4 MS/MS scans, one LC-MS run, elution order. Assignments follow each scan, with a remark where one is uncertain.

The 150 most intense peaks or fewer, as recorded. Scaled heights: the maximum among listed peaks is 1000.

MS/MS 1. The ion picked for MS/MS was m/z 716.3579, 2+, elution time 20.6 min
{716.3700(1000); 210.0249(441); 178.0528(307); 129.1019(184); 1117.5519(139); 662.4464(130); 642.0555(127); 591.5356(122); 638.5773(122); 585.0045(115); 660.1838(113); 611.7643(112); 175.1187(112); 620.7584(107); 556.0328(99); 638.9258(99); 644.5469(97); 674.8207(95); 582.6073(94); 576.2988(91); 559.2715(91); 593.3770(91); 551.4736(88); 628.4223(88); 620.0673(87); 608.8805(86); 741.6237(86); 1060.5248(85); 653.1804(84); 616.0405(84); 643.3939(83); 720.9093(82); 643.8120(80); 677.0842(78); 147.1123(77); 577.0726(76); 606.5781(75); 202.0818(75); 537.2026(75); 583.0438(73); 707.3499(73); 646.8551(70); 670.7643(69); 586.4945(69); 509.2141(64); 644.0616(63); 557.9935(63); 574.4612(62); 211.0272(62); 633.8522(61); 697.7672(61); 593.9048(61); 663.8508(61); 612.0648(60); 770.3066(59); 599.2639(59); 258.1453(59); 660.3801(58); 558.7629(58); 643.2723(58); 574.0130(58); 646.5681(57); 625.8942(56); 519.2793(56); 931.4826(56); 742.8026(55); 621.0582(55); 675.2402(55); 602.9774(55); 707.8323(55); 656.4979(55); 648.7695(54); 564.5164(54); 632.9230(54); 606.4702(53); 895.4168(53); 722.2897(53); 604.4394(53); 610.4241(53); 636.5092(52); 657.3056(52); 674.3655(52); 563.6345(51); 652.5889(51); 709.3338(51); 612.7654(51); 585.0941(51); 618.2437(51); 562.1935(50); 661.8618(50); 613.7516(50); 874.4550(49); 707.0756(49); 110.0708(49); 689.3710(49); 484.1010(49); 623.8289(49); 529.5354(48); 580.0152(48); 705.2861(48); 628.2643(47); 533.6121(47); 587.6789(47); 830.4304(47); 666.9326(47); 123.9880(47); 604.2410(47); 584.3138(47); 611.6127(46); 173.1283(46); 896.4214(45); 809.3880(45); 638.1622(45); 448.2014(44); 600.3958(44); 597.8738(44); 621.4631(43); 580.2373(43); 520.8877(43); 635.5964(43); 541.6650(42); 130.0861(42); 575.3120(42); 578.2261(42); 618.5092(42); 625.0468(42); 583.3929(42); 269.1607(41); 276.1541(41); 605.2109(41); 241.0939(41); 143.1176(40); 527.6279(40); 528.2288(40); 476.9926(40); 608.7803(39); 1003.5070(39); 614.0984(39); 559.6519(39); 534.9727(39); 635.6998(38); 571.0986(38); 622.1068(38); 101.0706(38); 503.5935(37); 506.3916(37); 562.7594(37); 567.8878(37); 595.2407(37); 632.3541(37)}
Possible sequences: {"GGSLGENQIKD(cam)EK": 0.25, "GGSLGENQIK(cam)DEK": 0.10}
Fragment matches, taking the likeliest candidate: 101.07 = Imm-Q; 129.10 = y1-H2O; 130.09 = y1-NH3; 147.11 = y1; 202.08 = b3; 258.15 = y2-H2O; 276.15 = y2; 448.20 = y3; 559.27 = y9²⁺; 576.30 = y4; 707.35 = precursor-H2O²⁺; 931.48 = y7; 1060.52 = y8; 1117.55 = y9

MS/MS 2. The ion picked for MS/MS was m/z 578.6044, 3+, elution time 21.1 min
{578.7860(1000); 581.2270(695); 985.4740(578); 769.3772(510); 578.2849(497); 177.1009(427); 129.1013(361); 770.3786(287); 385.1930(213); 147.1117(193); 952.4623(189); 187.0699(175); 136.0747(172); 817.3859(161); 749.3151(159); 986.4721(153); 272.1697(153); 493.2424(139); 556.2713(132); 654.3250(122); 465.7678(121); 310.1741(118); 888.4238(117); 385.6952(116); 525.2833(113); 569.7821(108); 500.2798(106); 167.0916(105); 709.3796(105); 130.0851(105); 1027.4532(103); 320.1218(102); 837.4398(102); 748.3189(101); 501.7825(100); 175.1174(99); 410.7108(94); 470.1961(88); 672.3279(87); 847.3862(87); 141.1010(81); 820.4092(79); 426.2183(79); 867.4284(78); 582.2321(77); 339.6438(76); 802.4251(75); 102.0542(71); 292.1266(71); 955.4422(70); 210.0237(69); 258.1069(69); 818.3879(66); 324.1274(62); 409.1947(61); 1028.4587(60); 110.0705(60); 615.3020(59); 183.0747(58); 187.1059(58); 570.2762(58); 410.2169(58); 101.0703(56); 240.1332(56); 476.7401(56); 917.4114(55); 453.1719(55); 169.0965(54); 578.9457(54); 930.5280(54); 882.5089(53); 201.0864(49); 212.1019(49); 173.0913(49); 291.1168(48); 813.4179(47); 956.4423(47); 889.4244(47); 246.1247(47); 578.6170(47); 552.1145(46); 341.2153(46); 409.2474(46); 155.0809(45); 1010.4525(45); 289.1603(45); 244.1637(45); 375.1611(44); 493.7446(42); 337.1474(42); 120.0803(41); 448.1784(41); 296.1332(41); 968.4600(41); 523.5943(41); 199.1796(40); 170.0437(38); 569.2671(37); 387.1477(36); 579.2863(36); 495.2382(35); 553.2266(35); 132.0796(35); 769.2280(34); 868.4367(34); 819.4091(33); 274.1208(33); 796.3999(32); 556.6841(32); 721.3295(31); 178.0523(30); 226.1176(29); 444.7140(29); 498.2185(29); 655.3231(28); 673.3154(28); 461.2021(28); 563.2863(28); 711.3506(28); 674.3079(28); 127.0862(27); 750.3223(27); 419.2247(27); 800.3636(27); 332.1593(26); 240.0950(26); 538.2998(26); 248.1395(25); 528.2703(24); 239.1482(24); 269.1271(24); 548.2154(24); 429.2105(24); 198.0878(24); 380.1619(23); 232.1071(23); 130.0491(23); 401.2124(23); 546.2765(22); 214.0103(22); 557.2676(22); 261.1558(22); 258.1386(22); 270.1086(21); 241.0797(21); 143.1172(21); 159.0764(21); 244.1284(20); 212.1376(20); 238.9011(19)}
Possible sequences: {"H(cam)EEQPAPAYEVHNR": 0.30, "HE(cam)EQPAPAYEVHNR": 0.25, "(cam)-HEEQPAPAYEVHNR": 0.20}
Fragment matches, taking the likeliest candidate: 101.07 = Imm-Q; 102.05 = Imm-E; 110.07 = Imm-H; 136.07 = Imm-Y; 167.09 = a1; 175.12 = y1; 240.13 = int. APA; 289.16 = y2; 291.12 = b4²⁺; 296.13 = a2; 324.13 = b2; 332.16 = int. PAY; 339.64 = b5²⁺; 375.16 = b6²⁺; 387.15 = int. EEQ; 409.19 = y6²⁺; 426.22 = y3; 444.71 = y7²⁺; 453.17 = b3; 461.20 = int. PAYE; 493.24 = y8²⁺; 493.74 = y8²⁺ 13C; 525.28 = y4; 581.23 = b4; 582.23 = b4 13C; 654.33 = y5; 655.32 = y5 13C; 749.32 = b6; 750.32 = b6 13C; 800.36 = y6-NH3; 817.39 = y6; 818.39 = y6 13C; 888.42 = y7; 889.42 = y7 13C; 917.41 = b8; 968.46 = y8-NH3; 985.47 = y8; 986.47 = y8 13C

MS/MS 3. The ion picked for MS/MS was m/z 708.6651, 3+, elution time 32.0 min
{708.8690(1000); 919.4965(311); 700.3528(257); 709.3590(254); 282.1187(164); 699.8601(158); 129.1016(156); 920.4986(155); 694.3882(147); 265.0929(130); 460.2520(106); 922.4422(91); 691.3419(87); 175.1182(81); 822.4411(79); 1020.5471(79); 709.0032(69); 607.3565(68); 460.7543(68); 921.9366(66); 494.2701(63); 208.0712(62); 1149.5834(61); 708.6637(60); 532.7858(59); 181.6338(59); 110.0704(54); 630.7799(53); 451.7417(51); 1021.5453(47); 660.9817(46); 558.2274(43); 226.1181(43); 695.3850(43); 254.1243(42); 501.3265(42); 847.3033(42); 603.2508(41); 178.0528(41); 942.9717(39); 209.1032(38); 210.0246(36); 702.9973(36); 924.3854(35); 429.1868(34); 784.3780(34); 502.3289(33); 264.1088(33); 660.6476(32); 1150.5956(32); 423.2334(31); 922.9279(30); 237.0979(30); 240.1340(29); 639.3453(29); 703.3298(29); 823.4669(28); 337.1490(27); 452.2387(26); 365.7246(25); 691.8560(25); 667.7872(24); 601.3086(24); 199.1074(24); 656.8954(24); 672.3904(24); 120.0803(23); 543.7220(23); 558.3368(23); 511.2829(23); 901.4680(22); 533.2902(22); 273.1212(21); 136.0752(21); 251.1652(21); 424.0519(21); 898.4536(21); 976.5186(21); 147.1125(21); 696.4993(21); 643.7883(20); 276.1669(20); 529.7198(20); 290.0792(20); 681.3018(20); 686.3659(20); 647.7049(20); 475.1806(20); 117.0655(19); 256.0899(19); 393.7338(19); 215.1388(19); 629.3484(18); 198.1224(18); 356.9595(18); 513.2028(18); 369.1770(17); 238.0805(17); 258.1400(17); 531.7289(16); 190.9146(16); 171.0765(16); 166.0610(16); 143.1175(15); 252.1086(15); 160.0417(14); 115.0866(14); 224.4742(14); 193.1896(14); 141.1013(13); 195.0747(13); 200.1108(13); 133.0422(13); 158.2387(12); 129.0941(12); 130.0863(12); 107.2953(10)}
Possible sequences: {"(cam)-SHFEC(cam)EKETPQSLAFTR": 0.40, "SH(cam)FEC(cam)EKETPQSLAFTR": 0.30}
Fragment matches, taking the likeliest candidate: 110.07 = Imm-H; 117.07 = a1; 120.08 = Imm-F; 133.04 = Imm-C(cam); 175.12 = y1; 198.12 = int. PQ-CO; 199.11 = int. TP; 226.12 = int. PQ; 254.12 = a2; 264.11 = b2-H2O; 276.17 = y2; 282.12 = b2; 290.08 = int. EC(cam); 423.23 = y3; 429.19 = b3; 451.74 = y8-NH3²⁺; 460.25 = y8²⁺; 460.75 = y8²⁺ 13C; 494.27 = y4; 543.72 = b8-H2O²⁺; 558.23 = b4; 603.25 = b9²⁺; 607.36 = y5; 639.35 = y11²⁺; 660.65 = y16³⁺; 660.98 = y16³⁺ 13C; 694.39 = y6; 703.00 = precursor-NH3³⁺; 703.33 = precursor-NH3³⁺ 13C; 708.66 = precursor³⁺; 709.00 = precursor³⁺ 13C; 822.44 = y7; 847.30 = b6; 919.50 = y8; 920.50 = y8 13C; 921.94 = y15²⁺; 922.44 = y15²⁺ 13C; 1020.55 = y9; 1021.55 = y9 13C; 1149.58 = y10; 1150.60 = y10 13C

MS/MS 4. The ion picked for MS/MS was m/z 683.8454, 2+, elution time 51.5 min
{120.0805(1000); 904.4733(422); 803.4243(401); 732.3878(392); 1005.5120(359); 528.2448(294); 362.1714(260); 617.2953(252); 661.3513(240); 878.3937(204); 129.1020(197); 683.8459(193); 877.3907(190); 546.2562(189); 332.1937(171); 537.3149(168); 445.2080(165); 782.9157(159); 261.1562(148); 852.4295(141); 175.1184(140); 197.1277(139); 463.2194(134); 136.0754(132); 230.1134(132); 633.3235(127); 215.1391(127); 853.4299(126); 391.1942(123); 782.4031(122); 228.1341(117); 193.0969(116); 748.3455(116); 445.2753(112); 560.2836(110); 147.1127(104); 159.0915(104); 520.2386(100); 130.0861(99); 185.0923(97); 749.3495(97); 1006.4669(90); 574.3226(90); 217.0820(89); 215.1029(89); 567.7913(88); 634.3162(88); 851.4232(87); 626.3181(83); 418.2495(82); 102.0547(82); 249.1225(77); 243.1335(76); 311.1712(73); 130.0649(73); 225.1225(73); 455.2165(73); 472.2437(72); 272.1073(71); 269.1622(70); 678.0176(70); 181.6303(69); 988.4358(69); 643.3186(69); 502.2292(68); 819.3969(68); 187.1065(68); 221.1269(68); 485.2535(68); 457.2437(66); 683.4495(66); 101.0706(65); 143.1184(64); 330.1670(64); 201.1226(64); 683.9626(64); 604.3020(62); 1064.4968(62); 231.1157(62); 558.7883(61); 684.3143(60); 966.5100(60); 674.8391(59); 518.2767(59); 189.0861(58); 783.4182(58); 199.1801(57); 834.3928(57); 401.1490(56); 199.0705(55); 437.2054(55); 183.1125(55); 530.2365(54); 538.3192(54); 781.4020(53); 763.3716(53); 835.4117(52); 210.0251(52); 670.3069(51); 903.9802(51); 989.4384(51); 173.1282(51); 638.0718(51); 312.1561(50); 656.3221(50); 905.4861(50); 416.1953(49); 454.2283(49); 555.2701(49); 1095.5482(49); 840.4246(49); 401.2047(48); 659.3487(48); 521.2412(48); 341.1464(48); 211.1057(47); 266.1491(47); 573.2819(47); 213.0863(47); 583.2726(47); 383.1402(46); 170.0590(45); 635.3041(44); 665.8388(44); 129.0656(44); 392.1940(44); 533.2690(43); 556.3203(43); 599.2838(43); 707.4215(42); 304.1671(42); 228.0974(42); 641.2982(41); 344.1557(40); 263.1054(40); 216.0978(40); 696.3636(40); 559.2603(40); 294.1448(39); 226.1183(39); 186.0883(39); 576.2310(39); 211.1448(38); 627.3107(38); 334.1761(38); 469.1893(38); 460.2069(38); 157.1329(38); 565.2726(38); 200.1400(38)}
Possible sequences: {"(fo)-SVFTTAASELANK": 0.85}
Calculated monoisotopic mass: 1365.6776 Da
Explained intensity: 45%
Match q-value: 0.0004
Source protein: E3 SUMO-protein ligase RanBP2 (Ranbp2, Q9ERU9)
Protein's organism: Mus musculus
Fragment matches: 102.05 = Imm-E; 120.08 = Imm-F; 129.10 = y1-H2O; 130.09 = y1-NH3; 147.11 = y1; 186.09 = int. AN; 187.11 = a2; 189.09 = int. SE-CO; 199.07 = int. SE-H2O; 215.10 = b2; 215.14 = int. EL-CO; 217.08 = int. SE; 221.13 = int. FT-CO; 225.12 = int. EL-H2O; 230.11 = int. AAS; 243.13 = int. EL; 249.12 = int. FT; 261.16 = y2; 312.16 = int. SEL-H2O; 330.17 = int. SEL; 332.19 = y3; 334.18 = a3; 344.16 = b3-H2O; 362.17 = b3; 401.20 = int. ASEL; 445.21 = b4-H2O; 445.28 = y4; 463.22 = b4; 546.26 = b5-H2O; 567.79 = y11-H2O²⁺; 574.32 = y5; 617.30 = b6-H2O; 635.30 = b6; 661.35 = y6; 674.84 = precursor-H2O²⁺; 683.85 = precursor²⁺; 732.39 = y7; 803.42 = y8; 904.47 = y9; 1005.51 = y10

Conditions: The sample material stems from Mus musculus. Recorded for this sample: material: keratinocytes; genotype: Cre-inducible TurboID-MAP3K1 transgenic. For digestion, trypsin was used. Spectra from Orbitrap Eclipse, fragmentation method HCD.